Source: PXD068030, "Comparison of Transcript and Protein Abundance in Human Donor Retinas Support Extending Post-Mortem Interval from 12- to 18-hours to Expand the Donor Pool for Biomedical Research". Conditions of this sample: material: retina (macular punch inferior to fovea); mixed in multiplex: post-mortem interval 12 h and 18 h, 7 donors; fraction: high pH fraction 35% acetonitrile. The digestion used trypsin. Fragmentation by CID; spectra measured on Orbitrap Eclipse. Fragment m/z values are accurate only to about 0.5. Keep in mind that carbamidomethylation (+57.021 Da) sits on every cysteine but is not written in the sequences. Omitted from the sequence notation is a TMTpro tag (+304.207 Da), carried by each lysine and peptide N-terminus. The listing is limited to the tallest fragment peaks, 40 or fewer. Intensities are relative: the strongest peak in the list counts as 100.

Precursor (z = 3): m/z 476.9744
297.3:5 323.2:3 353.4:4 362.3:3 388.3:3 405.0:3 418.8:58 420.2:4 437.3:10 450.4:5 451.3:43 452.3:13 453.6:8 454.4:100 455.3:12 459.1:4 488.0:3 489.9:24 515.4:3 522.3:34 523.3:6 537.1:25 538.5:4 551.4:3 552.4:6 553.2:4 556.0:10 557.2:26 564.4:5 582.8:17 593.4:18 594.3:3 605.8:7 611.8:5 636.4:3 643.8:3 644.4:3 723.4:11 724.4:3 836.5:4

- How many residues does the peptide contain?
  It contains 8 residues.

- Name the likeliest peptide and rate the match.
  {"GITFIAAK": 0.99}

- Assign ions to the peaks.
  418.8 b5^2 | 451.3 y1 | 452.3 y1+i | 454.4 b6^2 | 489.9 b7^2 | 522.3 y2 | 523.3 y2+i | 593.4 y3 | 594.3 y3+i | 723.4 b4 | 724.4 b4+i | 836.5 b5

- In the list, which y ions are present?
  y1, y2 and y3.

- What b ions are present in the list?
  b4, b5, b6 and b7.

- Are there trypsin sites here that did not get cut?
  Count: 0.

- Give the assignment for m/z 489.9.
  m/z 489.9 is b7^2: the first 7 residues (GITFIAA), charge 2+.